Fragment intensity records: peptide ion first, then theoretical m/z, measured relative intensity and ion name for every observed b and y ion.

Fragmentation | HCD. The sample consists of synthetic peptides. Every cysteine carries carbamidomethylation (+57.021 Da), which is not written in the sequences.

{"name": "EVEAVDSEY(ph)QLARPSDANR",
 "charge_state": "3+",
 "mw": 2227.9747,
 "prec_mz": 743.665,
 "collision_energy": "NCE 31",
 "ms2": [[175.119, 7, "y1"], [229.118, 9, "b2"], [358.161, 8, "b3"], [360.199, 14, "y3"], [408.210, 2, "y7^2"], [429.198, 8, "b4"], [443.728, 2, "y8^2"], [500.270, 6, "y9^2"], [528.266, 2, "b5"], [659.311, 14, "y6"], [685.814, 15, "y11^2"], [750.336, 8, "y12^2"], [793.852, 54, "y13^2"], [815.412, 2, "y7"], [851.365, 100, "y14^2"], [900.899, 47, "y15^2"], [936.418, 28, "y16^2"], [1000.939, 20, "y17^2"]]}

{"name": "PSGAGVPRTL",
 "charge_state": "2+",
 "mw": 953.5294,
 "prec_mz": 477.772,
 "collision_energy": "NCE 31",
 "ms2": [[132.102, 1, "y1"], [185.092, 15, "b2"], [242.114, 9, "b3"], [313.151, 6, "b4"], [370.172, 4, "b5"], [486.303, 28, "y4"], [585.372, 4, "y5"], [642.393, 26, "y6"], [713.430, 10, "y7"], [770.452, 61, "y8"], [857.484, 100, "y9"]]}

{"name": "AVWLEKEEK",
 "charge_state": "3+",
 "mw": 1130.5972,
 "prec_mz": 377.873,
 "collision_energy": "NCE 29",
 "ms2": [[147.113, 29, "y1"], [171.113, 38, "b2"], [276.155, 28, "y2"], [331.671, 2, "y5^2"], [357.192, 2, "b3"], [388.213, 19, "y6^2"], [405.198, 22, "y3"], [481.253, 51, "y7^2"], [530.787, 6, "y8^2"], [533.293, 35, "y4"], [662.336, 86, "y5"], [775.420, 100, "y6"], [961.499, 7, "y7"]]}

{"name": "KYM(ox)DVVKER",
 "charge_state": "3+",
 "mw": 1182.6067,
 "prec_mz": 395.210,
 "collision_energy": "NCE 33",
 "ms2": [[175.119, 33, "y1"], [216.632, 3, "y3^2"], [220.104, 2, "b3^2"], [266.166, 5, "y4^2"], [292.166, 2, "b2"], [304.162, 31, "y2"], [315.700, 7, "y5^2"], [373.214, 5, "y6^2"], [432.257, 100, "y3"], [439.201, 5, "b3"], [446.731, 9, "y7^2"], [528.263, 13, "y8^2"], [531.325, 66, "y4"], [554.228, 21, "b4"], [630.393, 18, "y5"], [653.296, 8, "b5"], [745.420, 38, "y6"], [892.456, 4, "y7"]]}

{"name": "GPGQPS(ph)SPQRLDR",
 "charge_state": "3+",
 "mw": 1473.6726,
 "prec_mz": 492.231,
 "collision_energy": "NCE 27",
 "ms2": [[155.081, 44, "b2"], [175.119, 36, "y1"], [212.103, 21, "b3"], [340.162, 100, "b4"], [392.725, 12, "y6^2"], [436.241, 22, "y7^2"], [568.266, 26, "y9^2"], [660.806, 45, "y11^2"]]}

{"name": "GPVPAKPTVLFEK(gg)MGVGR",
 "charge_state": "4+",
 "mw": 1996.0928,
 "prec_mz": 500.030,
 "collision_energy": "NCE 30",
 "ms2": [[155.081, 100, "b2"], [175.119, 8, "y1"], [232.140, 16, "y2"], [254.150, 24, "b3"], [260.139, 2, "y5^2"], [331.209, 7, "y3"], [381.208, 12, "y6^2"], [388.230, 63, "y4"], [445.729, 6, "y7^2"], [483.262, 3, "y12^3"], [519.271, 73, "y5"], [525.961, 2, "y13^3"], [575.805, 11, "y9^2"], [581.991, 45, "y15^3"], [615.013, 4, "y16^3"], [625.340, 3, "y10^2"], [724.390, 21, "y12^2"], [761.409, 22, "y6"], [788.437, 8, "y13^2"], [823.956, 4, "y14^2"], [847.504, 6, "b9"], [890.451, 17, "y7"], [1037.520, 15, "y8"], [1150.604, 3, "y9"]]}

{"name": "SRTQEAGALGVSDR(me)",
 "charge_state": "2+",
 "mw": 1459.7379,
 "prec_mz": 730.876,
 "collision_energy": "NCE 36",
 "ms2": [[189.135, 100, "y1"], [244.140, 12, "b2"], [345.188, 10, "b3"], [391.194, 5, "y3"], [401.196, 3, "b8^2"], [473.247, 4, "b4"], [486.249, 3, "b10^2"], [547.283, 23, "y5"], [602.289, 25, "b5"], [660.367, 16, "y6"], [673.326, 11, "b6"], [687.360, 4, "y13^2"], [730.348, 74, "b7"], [788.426, 41, "y8"], [801.385, 25, "b8"], [859.463, 52, "y9"], [914.469, 19, "b9"], [971.490, 33, "b10"], [988.506, 29, "y10"], [1070.559, 15, "b11"], [1116.564, 12, "y11"], [1217.612, 28, "y12"], [1272.618, 68, "b13"]]}

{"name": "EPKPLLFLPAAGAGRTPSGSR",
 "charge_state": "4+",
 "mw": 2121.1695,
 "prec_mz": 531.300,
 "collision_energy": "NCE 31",
 "ms2": [[175.119, 1, "y1"], [395.543, 27, "y13^3"], [409.217, 2, "y8^2"], [444.736, 1, "y9^2"], [473.247, 12, "y10^2"], [503.257, 2, "y5"], [508.765, 25, "y11^2"], [544.284, 22, "y12^2"], [592.810, 100, "y13^2"], [649.352, 4, "y14^2"], [678.419, 2, "b6"], [722.886, 2, "y15^2"], [825.487, 6, "b7"], [938.571, 4, "b8"]]}

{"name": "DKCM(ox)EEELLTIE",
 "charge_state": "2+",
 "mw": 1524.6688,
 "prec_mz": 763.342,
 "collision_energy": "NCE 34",
 "ms2": [[148.060, 65, "y1"], [244.129, 15, "b2"], [261.145, 100, "y2"], [362.192, 13, "y3"], [404.160, 5, "b3"], [405.144, 5, "b6^2"], [469.665, 23, "b7^2"], [526.207, 18, "b8^2"], [551.195, 7, "b4"], [633.273, 27, "b10^2"], [680.238, 15, "b5"], [809.280, 16, "b6"], [938.323, 69, "b7"], [1051.407, 71, "b8"], [1164.491, 19, "b9"], [1265.539, 11, "b10"]]}

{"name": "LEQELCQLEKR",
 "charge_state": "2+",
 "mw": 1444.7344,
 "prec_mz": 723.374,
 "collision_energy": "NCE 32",
 "ms2": [[175.119, 45, "y1"], [243.134, 39, "b2"], [303.214, 38, "y2"], [371.193, 30, "b3"], [417.219, 5, "y6^2"], [432.257, 22, "y3"], [473.761, 8, "y7^2"], [500.235, 24, "b4"], [538.282, 7, "y8^2"], [545.341, 22, "y4"], [602.311, 48, "y9^2"], [613.319, 5, "b5"], [666.832, 25, "y10^2"], [673.399, 25, "y5"], [833.430, 100, "y6"], [901.408, 4, "b7"], [946.514, 66, "y7"], [1075.556, 57, "y8"], [1203.615, 38, "y9"], [1332.658, 6, "y10"]]}